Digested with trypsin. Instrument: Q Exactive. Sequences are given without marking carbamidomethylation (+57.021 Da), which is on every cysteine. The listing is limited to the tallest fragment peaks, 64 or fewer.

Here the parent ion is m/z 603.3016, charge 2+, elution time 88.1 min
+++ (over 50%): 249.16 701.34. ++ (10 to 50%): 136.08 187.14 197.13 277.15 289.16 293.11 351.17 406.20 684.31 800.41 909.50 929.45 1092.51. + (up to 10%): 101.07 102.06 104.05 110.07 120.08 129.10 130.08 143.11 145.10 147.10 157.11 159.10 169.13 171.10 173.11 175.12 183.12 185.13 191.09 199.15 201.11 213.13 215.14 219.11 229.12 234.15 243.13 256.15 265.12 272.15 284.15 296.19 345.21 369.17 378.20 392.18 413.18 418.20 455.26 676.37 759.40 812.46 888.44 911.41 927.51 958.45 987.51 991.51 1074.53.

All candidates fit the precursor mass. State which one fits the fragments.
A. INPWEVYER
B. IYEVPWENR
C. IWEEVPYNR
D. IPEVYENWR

Choice B, IYEVPWENR. Matched b and y ions: 2 for A, 10 for B, 3 for C and 2 for D.

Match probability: 99%
Fragment annotation: 102.06 [immonium E] | 136.08 [immonium Y] | 157.11 [y1-H2O] | 175.12 [y1] | 197.13 [internal VP] | 229.12 [internal EV] | 249.16 [a2] | 265.12 [internal YE-CO] | 277.15 [b2] | 289.16 [y2] | 293.11 [internal YE] | 351.17 [y5++] | 378.20 [a3] | 392.18 [internal YEV] | 406.20 [b3] | 413.18 [internal PWE] | 418.20 [y3] | 684.31 [y5-NH3] | 701.34 [y5] | 800.41 [y6] | 929.45 [y7] | 1092.51 [y8]